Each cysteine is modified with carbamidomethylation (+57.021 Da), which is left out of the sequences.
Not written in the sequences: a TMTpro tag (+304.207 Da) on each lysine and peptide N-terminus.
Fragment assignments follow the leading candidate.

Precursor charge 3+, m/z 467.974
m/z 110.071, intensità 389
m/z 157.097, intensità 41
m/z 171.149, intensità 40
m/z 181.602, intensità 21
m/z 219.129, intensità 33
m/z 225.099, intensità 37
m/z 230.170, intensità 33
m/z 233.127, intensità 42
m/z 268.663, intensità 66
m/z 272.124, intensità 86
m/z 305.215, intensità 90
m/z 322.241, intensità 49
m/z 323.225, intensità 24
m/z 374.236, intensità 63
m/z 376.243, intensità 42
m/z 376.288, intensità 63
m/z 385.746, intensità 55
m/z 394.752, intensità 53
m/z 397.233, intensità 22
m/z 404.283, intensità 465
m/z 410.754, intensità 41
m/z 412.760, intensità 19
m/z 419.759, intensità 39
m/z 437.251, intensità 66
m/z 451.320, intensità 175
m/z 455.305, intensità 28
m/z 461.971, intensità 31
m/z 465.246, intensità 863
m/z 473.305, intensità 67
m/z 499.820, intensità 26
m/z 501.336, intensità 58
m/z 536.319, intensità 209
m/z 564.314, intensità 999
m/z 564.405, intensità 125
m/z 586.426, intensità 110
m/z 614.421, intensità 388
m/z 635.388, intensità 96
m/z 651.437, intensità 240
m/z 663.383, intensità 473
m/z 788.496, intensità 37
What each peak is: 404.283 [b1] | 110.071 [Imm-H] | 614.421 [b3] | 651.437 [y3] | 451.320 [y1] | 564.405 [y2] | 586.426 [a3] | 305.215 [intact tag] | 376.288 [a1] | 501.336 [b2] | 385.746 [y4-H2O++] | 394.752 [y4++] | 376.243 [b4++] | 410.754 [b5-H2O++] | 419.759 [b5++] | 225.099 [HS internal] | 788.496 [y4] | 461.971 [prec-H2O+++] | 499.820 [y6++]
Candidate: VPLHSLK (high)
Modified residues: only the fixed ones
Molecular formula: C53[13C]14H114N12[15N]4O15
Calculated monoisotopic mass: 1400.9001 Da
Share of listed intensity explained: 42%
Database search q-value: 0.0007
Precursor neutral mass: 1400.900 Da
Cleavage: one end was not made by the enzyme

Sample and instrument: The sample material stems from Mus musculus. Sample conditions: multiplex: pooled TMTpro-16plex channels of mixed experimental conditions. For digestion, trypsin was used. Acquisition details: instrument Orbitrap Eclipse, fragmentation HCD.